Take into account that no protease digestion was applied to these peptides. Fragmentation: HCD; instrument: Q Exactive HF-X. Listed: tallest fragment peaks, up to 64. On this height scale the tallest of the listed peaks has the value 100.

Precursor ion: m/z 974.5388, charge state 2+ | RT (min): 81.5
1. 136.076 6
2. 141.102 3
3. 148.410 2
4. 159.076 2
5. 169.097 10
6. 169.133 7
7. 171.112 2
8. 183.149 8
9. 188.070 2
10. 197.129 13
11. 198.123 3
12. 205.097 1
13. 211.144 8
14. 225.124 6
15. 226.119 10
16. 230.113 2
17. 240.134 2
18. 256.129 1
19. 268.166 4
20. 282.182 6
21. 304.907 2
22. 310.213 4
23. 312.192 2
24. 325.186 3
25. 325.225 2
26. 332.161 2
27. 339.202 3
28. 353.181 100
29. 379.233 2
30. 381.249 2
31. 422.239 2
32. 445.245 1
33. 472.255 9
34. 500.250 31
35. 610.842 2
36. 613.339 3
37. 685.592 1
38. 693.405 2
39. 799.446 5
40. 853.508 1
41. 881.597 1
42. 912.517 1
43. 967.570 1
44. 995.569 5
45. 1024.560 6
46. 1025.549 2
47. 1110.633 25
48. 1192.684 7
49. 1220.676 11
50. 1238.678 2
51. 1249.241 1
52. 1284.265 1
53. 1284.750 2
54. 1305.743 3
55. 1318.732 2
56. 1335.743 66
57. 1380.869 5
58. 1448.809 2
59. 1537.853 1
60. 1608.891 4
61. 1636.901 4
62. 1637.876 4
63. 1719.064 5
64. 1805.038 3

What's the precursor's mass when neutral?
The calculation (m/z − 1.00728) × 2 returns 1947.063 Da.

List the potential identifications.
(-17.03)-QIQFLPQPTLRPYAPVP
Estimated probability: 0.99

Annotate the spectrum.
353.18  b3
1335.74  y12
500.25  b4
1110.63  y10
197.13  a2
1220.68  y11-H2O
226.12  internal PQ
169.10  internal AP
472.26  a4
211.14  internal LP
183.15  internal LP-CO
136.08  Imm-Y
225.12  b2
995.57  y9-H2O
799.45  y7
1636.90  b14
1608.89  a14
268.17  internal APV
1305.74  b11
325.19  a3
339.20  internal LPQ
141.10  internal AP-CO
198.12  internal PQ-CO
613.34  b5
312.19  y3
1448.81  y13
1238.68  y11
693.41  internal PQPTLR
332.16  internal PYA
610.84  y11-H2O++
1318.73  y12-NH3
912.52  y8

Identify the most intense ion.
That's b3 at m/z 353.181, in other words the first 3 residues (QIQ), charge 1+.

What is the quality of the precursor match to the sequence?
The theoretical m/z is 974.5382, which gives an error of +0.6 ppm.

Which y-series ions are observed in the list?
y3, y7, y8, y10, y11, y12 and y13.

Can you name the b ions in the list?
b2, b3, b4, b5, b11 and b14.